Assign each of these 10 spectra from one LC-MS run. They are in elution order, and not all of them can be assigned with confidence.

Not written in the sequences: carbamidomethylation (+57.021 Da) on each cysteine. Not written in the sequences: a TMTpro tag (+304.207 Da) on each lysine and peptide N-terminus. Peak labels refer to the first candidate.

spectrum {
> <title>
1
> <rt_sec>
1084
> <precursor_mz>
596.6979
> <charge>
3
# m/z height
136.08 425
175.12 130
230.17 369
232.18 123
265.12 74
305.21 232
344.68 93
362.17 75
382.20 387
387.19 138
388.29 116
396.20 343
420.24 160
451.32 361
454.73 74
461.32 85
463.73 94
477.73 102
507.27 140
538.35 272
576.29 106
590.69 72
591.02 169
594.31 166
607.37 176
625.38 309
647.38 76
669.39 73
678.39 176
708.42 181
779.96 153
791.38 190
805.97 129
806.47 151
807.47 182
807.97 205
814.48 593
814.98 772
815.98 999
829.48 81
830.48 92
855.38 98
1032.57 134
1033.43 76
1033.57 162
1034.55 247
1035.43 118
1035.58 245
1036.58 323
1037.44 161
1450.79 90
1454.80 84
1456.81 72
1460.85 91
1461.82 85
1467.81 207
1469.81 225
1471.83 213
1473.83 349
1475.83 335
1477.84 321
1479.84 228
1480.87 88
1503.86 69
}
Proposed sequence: no confident match

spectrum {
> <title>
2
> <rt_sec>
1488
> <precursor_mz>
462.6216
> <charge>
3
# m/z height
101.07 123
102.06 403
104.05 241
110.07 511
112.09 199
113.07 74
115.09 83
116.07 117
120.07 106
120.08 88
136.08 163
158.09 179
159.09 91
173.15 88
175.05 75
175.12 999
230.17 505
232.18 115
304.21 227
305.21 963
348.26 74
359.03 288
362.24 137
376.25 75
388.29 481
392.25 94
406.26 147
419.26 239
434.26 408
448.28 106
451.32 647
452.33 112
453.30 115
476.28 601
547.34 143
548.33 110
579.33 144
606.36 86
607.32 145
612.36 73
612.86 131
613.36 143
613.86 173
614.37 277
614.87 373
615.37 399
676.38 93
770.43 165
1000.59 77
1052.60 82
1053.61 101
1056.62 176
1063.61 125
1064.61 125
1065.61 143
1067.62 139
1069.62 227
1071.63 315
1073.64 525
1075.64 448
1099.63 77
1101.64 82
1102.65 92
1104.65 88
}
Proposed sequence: unknown

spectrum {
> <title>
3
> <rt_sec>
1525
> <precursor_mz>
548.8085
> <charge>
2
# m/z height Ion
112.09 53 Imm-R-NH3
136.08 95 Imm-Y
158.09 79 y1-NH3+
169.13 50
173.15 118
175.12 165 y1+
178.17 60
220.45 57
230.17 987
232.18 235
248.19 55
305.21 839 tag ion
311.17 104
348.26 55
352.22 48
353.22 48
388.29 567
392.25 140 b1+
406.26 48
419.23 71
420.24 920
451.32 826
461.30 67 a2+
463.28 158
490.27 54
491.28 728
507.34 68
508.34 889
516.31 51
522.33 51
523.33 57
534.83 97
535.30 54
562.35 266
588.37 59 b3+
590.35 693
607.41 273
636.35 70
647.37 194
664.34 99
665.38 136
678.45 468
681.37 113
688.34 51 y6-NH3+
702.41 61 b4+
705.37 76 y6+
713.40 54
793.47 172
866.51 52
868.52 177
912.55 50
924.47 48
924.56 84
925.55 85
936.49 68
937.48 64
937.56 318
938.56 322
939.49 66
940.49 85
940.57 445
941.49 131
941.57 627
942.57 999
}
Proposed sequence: SPVNYGR (possible, 50%)

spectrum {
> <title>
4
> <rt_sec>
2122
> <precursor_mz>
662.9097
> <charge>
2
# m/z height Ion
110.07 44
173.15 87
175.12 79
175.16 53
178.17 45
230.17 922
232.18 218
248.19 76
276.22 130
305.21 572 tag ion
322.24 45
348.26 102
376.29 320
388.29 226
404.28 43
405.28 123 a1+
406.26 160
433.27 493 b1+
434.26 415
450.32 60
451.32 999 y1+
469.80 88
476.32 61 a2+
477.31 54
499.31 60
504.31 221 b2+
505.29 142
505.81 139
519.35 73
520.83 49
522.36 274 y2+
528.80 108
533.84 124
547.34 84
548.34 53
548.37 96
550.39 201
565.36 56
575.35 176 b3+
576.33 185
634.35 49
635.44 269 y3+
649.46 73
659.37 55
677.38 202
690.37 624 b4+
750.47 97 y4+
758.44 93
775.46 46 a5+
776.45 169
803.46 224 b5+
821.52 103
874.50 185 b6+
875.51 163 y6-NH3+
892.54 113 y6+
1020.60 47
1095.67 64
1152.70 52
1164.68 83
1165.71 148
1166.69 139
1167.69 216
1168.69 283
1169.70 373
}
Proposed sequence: QAADLAK (probable, 90%)
Cleavages seen: 6 of 6
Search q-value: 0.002
Residues the ladder does not order: none
Probably mixed in: EAATVVK, charge 2, m/z 663.42; its peaks: b2+ 505.29, y2+ 550.39, b3+ 576.33, y3+ 649.46, b4+ 677.38, b5+ 776.45

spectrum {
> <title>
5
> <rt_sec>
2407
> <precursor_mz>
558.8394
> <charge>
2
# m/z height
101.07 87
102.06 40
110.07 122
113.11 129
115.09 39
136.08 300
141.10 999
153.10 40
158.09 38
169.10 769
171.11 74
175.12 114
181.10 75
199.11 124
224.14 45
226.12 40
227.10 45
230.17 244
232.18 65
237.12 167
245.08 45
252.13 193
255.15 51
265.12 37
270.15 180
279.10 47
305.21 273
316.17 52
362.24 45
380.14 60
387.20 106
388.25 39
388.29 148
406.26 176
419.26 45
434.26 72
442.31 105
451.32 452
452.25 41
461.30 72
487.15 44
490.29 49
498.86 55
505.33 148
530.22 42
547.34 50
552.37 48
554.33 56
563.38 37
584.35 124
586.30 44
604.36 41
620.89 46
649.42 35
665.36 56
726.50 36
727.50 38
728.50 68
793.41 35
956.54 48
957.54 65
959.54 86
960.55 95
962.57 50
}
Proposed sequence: no peptide assigned

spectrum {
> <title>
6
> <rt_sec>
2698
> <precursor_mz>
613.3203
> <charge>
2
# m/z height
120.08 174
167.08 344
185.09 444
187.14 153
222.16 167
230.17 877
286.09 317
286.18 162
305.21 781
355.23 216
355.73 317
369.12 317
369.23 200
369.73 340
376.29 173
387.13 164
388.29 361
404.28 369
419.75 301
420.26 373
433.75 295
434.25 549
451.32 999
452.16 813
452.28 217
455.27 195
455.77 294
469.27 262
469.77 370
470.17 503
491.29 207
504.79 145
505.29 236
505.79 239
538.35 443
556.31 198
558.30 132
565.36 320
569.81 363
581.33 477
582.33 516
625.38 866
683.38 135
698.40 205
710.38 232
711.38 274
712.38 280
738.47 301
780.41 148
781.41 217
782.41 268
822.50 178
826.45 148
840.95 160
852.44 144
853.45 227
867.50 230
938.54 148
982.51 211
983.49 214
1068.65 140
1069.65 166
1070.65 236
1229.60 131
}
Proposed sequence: unknown

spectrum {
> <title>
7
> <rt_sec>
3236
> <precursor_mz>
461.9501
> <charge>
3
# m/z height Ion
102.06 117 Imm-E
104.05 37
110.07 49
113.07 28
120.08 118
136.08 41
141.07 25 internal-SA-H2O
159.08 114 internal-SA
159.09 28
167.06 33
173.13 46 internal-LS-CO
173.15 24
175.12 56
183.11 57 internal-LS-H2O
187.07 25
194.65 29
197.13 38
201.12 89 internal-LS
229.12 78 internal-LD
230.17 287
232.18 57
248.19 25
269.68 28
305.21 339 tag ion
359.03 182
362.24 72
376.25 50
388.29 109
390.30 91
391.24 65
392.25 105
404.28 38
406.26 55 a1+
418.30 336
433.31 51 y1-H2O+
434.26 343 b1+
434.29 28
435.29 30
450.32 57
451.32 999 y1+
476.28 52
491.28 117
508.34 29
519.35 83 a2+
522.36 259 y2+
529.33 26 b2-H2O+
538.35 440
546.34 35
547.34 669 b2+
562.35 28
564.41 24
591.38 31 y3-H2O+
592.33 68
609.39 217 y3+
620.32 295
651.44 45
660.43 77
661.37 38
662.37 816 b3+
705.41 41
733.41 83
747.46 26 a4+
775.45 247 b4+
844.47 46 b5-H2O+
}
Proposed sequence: ELDLSAK (likely, 80%) or ELDLASK (unlikely, 5%)
Different peptides fit this precursor.

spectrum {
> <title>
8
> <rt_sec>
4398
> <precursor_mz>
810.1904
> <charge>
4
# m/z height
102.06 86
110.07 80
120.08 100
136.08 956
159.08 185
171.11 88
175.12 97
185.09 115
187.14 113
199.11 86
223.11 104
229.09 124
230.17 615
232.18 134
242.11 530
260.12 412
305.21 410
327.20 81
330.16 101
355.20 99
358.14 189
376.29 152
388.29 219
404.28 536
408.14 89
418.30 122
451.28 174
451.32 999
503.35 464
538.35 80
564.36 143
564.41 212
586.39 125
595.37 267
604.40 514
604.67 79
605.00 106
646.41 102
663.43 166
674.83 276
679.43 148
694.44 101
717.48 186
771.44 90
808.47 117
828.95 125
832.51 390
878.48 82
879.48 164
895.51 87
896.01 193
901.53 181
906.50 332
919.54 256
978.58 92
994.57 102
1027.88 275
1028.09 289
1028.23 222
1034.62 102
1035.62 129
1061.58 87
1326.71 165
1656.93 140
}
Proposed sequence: not identified

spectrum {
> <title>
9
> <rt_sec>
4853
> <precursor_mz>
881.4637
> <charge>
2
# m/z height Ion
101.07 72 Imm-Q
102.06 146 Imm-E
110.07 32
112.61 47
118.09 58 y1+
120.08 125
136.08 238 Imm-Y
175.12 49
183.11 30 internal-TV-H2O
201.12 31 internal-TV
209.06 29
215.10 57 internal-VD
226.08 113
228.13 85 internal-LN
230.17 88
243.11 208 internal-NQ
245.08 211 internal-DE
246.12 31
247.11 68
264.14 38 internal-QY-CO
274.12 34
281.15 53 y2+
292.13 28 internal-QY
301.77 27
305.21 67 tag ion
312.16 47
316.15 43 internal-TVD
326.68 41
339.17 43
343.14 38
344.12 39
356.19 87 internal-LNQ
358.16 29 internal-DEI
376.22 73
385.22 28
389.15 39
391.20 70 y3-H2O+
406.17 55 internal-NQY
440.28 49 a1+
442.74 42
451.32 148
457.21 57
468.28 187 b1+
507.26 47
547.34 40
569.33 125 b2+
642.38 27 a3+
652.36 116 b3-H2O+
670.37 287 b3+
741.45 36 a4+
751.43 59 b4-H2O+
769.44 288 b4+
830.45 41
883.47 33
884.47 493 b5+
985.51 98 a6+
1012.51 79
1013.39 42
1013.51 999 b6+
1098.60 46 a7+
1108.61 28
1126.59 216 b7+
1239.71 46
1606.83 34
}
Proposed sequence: YTTVDEILNQYV (confident, 99%)
Cleavages seen: 9 of 11
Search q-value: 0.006
Residues the ladder does not order: L8-Q10

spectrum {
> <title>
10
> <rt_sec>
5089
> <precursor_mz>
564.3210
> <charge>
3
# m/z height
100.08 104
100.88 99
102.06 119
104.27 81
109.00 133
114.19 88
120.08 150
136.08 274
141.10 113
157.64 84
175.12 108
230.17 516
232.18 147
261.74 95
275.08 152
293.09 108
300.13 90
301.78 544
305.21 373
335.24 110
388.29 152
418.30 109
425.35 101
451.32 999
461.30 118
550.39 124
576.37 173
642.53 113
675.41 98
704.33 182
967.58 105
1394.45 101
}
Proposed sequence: no confident match

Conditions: The sample was sourced from Arabidopsis thaliana. Sample details: material: seedlings; medium: MS solid medium. Cleavage enzyme: trypsin. Instrument: Q Exactive HF (fragmentation by HCD).